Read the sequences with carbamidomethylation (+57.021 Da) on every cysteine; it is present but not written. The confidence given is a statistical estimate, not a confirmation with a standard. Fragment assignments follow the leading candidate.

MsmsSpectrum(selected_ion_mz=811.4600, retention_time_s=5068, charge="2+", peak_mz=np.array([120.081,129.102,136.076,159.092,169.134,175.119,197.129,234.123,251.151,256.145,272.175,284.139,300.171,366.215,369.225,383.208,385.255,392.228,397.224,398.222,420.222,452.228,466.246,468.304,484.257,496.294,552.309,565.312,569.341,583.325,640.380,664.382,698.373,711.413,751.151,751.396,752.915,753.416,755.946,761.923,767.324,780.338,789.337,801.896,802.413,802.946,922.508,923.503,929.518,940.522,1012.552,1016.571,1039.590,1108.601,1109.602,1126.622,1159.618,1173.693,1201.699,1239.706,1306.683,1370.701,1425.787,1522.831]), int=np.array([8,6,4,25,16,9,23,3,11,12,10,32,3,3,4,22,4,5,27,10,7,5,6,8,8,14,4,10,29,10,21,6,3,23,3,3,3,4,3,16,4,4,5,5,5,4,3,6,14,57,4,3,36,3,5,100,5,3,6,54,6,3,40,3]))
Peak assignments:
175.119  y1
385.255  y3
569.341  y5
640.380  y6
711.413  y7
940.522  y9
1039.590  y10
1126.622  y11
1239.706  y12
1425.787  y13
1522.831  y14
761.923  y14²⁺
197.129  b2
383.208  b3
496.294  b4
583.325  b5
552.309  y5-NH3
398.222  y8-NH3²⁺
922.508  y9-H2O
923.503  y9-NH3
1109.602  y11-NH3
752.915  y14-H2O²⁺
753.416  y14-NH3²⁺
565.312  b5-H2O
664.382  b6-H2O
169.134  a2
802.946  precursor-NH3²⁺
256.145  internal PW-CO
272.175  internal WL-CO
284.139  internal PW
300.171  internal WL
397.224  internal PWL
484.257  internal PWLS
159.092  immonium W
Peptide call: VPWLSVQTAAPSPLR
Reliability: confident
Mods: none
Calculated monoisotopic mass: 1620.8988 Da
Precursor error: +4.1 ppm
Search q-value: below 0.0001
Organism: Homo sapiens
Order taken from the database: Q7-T8, P11-S12, P13-L14

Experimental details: Organism: Homo sapiens. Sample details: material: anti-Flag immunoprecipitate from whole-cell lysate; extract: Flag affinity pull-down, SDS-PAGE gel bands. Digest: trypsin. Fragmentation: HCD; instrument: Q Exactive HF.